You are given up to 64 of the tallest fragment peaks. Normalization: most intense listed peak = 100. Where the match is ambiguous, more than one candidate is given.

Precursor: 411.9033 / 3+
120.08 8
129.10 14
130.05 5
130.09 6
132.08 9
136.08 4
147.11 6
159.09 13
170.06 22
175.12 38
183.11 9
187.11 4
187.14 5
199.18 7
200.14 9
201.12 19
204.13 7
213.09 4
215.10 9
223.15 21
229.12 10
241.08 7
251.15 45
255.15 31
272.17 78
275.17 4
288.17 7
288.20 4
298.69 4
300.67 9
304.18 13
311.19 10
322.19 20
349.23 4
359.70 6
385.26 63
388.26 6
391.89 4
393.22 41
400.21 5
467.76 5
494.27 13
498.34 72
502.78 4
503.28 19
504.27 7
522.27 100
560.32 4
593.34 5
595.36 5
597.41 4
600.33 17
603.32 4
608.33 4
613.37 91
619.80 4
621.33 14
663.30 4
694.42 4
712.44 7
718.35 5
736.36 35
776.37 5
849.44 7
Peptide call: HLAAEVDLLPR, secure, 99%
PTMs: none
Explained intensity: 73%
Protein match: Polyribonucleotide nucleotidyltransferase (pnp, A0ABV2G450)
Location: 323-333
Stretches of unproven order: H1-L2
Peak annotations:
  175.12 y1
  187.11 int VD-CO
  201.12 int EV-CO
  215.10 int VD
  223.15 a2
  229.12 int EV
  251.15 b2
  255.15 y2-NH3
  272.17 y2
  304.18 b3-H2O
  322.19 b3
  385.26 y3
  393.22 b4
  494.27 a5
  498.34 y4
  522.27 b5
  593.34 a6
  595.36 y5-H2O
  603.32 b6-H2O
  613.37 y5
  621.33 b6
  694.42 y6-H2O
  712.44 y6
  718.35 b7-H2O
  736.36 b7
  849.44 b8

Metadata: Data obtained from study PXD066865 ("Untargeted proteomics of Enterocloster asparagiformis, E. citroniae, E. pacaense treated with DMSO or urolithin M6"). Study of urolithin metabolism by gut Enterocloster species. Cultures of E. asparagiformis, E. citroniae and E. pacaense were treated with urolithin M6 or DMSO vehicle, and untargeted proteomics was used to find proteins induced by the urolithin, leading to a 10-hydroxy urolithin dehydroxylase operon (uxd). Sample details: material: cell lysate; treatment: vehicle (DMSO); time: 4 h. Protein cleavage by trypsin. Spectra from Orbitrap Fusion.